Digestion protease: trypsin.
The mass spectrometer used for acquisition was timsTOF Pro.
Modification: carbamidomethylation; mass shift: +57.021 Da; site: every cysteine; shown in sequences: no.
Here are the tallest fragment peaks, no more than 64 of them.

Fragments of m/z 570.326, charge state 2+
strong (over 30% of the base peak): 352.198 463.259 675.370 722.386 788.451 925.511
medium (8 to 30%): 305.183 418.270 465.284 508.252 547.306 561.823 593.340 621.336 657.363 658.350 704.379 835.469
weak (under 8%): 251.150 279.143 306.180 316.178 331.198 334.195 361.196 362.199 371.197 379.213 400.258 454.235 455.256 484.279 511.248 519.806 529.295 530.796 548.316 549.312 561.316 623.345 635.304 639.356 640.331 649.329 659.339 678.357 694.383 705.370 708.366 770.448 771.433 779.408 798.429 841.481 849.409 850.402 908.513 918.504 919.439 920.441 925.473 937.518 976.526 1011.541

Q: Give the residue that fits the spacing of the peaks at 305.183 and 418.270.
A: The observed gap, 113.087, agrees with the residue mass of leucine or isoleucine (L/I), 113.084.

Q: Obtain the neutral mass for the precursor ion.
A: From (m/z − 1.00728) × 2 we get 1138.637 Da.

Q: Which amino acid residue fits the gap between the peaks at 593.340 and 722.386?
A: With a residue mass of 129.043, glutamate (E) matches the gap of 129.046.

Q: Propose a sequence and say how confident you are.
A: TIHLQELTGK 99%

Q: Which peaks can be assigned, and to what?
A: 251.150: internal-IH, 305.183: y3, 352.198: b3, 400.258: y4-H2O, 418.270: y4, 463.259: y8^2+, 465.284: b4, 484.279: internal-LQEL, 508.252: internal-HLQE, 519.806: y9^2+, 529.295: y5-H2O, 547.306: y5, 561.316: parent-H2O^2+, 593.340: b5, 657.363: y6-H2O, 658.350: y6-NH3, 675.370: y6, 704.379: b6-H2O, 705.370: b6-NH3, 722.386: b6, 770.448: y7-H2O, 771.433: y7-NH3, 788.451: y7, 835.469: b7, 918.504: b8-H2O, 925.511: y8, 976.526: b9-NH3

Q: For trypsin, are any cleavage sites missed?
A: No, none.

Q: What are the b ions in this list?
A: b3, b4, b5, b6 and b7.

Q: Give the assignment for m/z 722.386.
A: m/z 722.386, ion b6, the first 6 residues (TIHLQE), charge 1+.

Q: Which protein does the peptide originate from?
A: Vacuolar protein sorting-associated protein 13 (EDS130_LOCUS27666, A0A814ZRM5, Adineta ricciae), residues 372 to 381 (shared; other genes: 3).